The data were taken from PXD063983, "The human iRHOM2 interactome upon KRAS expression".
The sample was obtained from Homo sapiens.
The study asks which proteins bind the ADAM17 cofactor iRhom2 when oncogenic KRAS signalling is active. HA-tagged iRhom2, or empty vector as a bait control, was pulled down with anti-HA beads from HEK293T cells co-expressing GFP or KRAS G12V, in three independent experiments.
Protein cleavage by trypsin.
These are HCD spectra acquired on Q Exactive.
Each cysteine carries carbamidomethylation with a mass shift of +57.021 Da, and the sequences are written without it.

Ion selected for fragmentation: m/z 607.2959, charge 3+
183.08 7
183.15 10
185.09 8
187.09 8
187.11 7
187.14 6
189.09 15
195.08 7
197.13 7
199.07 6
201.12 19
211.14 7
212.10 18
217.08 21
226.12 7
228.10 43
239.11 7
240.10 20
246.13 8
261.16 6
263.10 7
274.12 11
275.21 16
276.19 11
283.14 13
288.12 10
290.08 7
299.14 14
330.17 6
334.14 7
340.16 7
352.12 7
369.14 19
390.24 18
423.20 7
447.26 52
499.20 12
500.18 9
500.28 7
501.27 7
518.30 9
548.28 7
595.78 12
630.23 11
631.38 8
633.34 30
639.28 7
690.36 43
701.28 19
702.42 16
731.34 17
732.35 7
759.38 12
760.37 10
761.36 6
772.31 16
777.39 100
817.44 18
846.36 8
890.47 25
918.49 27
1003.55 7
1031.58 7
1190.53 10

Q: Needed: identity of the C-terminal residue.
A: Lysine, written K.

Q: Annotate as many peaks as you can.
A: [(918.49, "y8"), (240.10, "b2"), (369.14, "b3"), (817.44, "y7"), (390.24, "y3"), (212.10, "a2"), (275.21, "y2"), (702.42, "y6"), (288.12, "int(TDA)"), (500.18, "b4"), (518.30, "y4"), (631.38, "y5"), (187.11, "y3-NH3(2+)"), (501.27, "y4-NH3"), (352.12, "b3-NH3"), (500.28, "y4-H2O"), (1031.58, "y9"), (330.17, "int(LTD)")]

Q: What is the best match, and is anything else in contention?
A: [-17.0265]-QQEMM[+15.9949]AALTDAIQDKK [fairly high, 85%] / [-17.0265]-QQEM[+15.9949]MAALTDAIQDKK [very low, 5%]
The peaks do not settle the modification site.

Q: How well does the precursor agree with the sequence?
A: With a calculated m/z of 607.2903, the error comes to +9.2 ppm.

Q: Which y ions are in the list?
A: y2, y3, y4, y5, y6, y7, y8 and y9.